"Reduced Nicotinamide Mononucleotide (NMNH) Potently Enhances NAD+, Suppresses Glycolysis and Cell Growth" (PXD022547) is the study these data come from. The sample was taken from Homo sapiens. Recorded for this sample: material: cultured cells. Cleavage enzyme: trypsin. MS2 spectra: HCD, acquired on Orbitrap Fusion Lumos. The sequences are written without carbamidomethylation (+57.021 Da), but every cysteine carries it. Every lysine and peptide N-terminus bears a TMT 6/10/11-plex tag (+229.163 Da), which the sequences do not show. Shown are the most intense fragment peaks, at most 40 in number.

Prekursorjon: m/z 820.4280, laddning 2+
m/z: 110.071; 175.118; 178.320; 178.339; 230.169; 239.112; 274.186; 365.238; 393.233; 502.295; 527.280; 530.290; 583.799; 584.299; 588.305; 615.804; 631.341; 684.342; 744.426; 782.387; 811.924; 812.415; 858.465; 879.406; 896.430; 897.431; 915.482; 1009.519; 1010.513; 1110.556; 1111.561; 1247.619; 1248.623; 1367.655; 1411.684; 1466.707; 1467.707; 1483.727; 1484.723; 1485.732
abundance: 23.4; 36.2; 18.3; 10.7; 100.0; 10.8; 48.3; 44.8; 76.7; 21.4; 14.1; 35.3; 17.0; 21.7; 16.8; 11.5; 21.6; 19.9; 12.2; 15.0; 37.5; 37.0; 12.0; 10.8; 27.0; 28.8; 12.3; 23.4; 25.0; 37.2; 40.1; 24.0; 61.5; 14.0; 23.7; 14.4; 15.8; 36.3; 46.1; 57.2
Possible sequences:
* YHTINGHNAEVR - high
Modifications: only the fixed ones | Error: -0.9 ppm | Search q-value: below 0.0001 | Protein match: Heterogeneous nuclear ribonucleoproteins A2/B1 (HNRNPA2B1, P22626) | Stretches of unproven order: A9-E10
Ions assigned:
  110.071 imm(H)
  175.118 y1
  230.169 tag ion
  239.112 int(HT)
  274.186 y2
  365.238 a1
  393.233 b1
  502.295 a2
  530.290 b2
  583.799 b8++
  584.299 b8++ isotope
  588.305 y5
  615.804 y11-NH3++
  631.341 b3
  744.426 b4
  782.387 y7
  858.465 b5
  879.406 y8-NH3
  896.430 y8
  897.431 y8 isotope
  915.482 b6
  1009.519 y9
  1010.513 y9 isotope
  1110.556 y10
  1111.561 y10 isotope
  1247.619 y11